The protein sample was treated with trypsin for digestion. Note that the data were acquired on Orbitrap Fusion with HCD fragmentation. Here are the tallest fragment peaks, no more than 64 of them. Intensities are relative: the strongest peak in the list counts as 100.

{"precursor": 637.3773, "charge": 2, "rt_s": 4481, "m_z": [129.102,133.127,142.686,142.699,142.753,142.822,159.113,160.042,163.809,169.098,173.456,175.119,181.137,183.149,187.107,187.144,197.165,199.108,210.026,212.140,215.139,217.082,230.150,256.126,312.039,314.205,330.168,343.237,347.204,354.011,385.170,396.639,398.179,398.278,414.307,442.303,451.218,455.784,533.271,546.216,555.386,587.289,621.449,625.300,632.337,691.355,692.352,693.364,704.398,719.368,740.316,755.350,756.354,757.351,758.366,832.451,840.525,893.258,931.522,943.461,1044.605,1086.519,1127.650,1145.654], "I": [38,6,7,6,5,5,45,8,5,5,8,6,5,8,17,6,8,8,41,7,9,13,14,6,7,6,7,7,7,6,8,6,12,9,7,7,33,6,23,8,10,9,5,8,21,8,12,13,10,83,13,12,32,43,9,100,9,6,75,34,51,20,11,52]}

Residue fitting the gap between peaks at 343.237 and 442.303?
The residue matching the gap of 99.066 is valine (V), residue mass 99.068.

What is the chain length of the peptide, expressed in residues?
A total of 12 residues.

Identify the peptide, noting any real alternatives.
#1 KTIVLSVGEATR	99%

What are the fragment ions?
159.11 [int(SV-CO)], 169.10 [int(SV-H2O)], 175.12 [y1], 187.11 [int(SV)], 187.14 [int(TI-CO)], 212.14 [b2-H2O], 215.14 [int(TI)], 230.15 [b2], 314.21 [int(TIV)], 343.24 [b3], 347.20 [y3], 414.31 [a4], 442.30 [b4], 533.27 [y5], 555.39 [b5], 632.34 [y6], 719.37 [y7], 832.45 [y8], 931.52 [y9], 1044.61 [y10], 1127.65 [y11-H2O], 1145.65 [y11]

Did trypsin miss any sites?
1, after K1.

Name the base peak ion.
The peak at m/z 832.451 is assigned to y8, which represents the last 8 residues (LSVGEATR), charge 1+.

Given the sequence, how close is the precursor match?
Calculated m/z: 637.3774; error: -0.1 ppm.